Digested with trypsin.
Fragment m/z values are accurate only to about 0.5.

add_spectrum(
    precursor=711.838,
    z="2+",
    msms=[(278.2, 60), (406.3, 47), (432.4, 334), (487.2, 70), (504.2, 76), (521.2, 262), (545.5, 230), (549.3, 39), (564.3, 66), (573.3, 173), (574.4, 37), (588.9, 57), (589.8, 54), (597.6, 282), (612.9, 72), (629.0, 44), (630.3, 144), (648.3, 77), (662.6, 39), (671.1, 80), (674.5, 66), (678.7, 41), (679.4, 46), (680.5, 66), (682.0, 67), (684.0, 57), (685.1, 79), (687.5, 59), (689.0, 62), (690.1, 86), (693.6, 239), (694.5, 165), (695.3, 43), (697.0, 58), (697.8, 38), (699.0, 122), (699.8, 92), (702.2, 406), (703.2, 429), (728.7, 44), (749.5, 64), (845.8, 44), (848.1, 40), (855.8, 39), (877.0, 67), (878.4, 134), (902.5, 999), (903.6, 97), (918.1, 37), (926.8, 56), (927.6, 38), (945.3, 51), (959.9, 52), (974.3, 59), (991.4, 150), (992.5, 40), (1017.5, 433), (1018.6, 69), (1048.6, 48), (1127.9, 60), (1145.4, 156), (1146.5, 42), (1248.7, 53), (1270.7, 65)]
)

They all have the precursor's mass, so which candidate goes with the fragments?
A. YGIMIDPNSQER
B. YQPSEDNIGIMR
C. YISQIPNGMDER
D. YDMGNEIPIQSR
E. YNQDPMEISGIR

Answer: E, YNQDPMEISGIR.

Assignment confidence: almost certain
Marked peaks:
y4: 432.4
y5 +I: 545.5
y6 +E: 674.5
y8 +PM: 902.5
y9 +D: 1017.5
y10 +Q: 1145.4
y10^2: 573.3
y11^2 +N: 630.3
b2 +YN: 278.2
b3 +Q: 406.3
b4 +D: 521.2
b6 +PM: 749.5
b7 +E: 878.4
b8 +I: 991.4
b11 +SGI: 1248.7
b4-NH3: 504.2
b8-NH3: 974.3
parent-H2O^2: 703.2
y8 M+1: 903.6
b8 M+1: 992.5
y9 M+1: 1018.6
y10 M+1: 1146.5